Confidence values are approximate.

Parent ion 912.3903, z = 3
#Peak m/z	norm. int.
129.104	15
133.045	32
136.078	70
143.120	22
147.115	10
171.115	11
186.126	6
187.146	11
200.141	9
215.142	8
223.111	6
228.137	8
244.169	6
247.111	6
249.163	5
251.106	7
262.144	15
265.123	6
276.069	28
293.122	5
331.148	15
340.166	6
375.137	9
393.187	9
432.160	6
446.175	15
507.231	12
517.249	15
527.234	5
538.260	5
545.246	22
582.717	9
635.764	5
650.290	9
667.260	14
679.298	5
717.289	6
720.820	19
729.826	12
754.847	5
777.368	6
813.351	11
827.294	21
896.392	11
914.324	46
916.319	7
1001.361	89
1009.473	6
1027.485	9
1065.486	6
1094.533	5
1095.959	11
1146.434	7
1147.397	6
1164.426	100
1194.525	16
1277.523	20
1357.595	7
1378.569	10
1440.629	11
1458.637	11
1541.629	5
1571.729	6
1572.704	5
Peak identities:
147.115,y1 +K
262.144,y2 +D
393.187,y3 +M
507.231,y4 +N
667.260,y5 +C(cam)
827.294,y6 +C(cam)
914.324,y7 +S
1001.361,y8 +S
1164.426,y9 +Y
582.717,y9(2+)
1277.523,y10 +I
1378.569,y11 +T
1541.629,y12 +Y
1095.959,y18(2+)
171.115,b2 +GL
331.148,b3 +C(cam)
446.175,b4 +D
545.246,b5 +V
717.289,b7 +GD
1065.486,b10 +GKY
1194.525,b11 +E
1357.595,b12 +Y
679.298,b12(2+)
1458.637,b13 +T
729.826,b13(2+)
1571.729,b14 +I
129.104,y1-H2O
1147.397,y9-NH3
527.234,b5-H2O
1440.629,b13-H2O
720.820,b13-H2O(2+)
777.368,b14-H2O(2+)
143.120,a2
517.249,a5
186.126,int. GK
187.146,int. TI-CO
215.142,int. TI
223.111,int. YS-CO
247.111,int. YT-H2O
251.106,int. YS
265.123,int. YT
276.069,int. C(cam)D
375.137,int. C(cam)DV
432.160,int. C(cam)DVG
133.045,immonium C(cam)
136.078,immonium Y
Suggested sequence: GLC(cam)DVGDGKYEYTIYSSC(cam)C(cam)NMDK
Probability: 99%
Alternative assignments: none found
Modified residues: carbamidomethylation on C3, carbamidomethylation on C18 and carbamidomethylation on C19; Formula: C113H171N29O42S4; Calculated monoisotopic mass: 2734.1019 Da; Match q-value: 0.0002; Source protein: choloylglycine hydrolase (bsh, A0AAW9JR58); Residues whose order the peaks leave open: G1-L2, G6-D7, G8-Y10

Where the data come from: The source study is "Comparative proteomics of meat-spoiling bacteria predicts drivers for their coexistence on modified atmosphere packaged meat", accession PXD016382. Experimental condition: material: bacterial cells; medium: meat simulation medium; time: exponential growth phase. Proteins were cut into peptides with trypsin. Peptides were fragmented with HCD and the spectra were recorded on Q Exactive HF-X.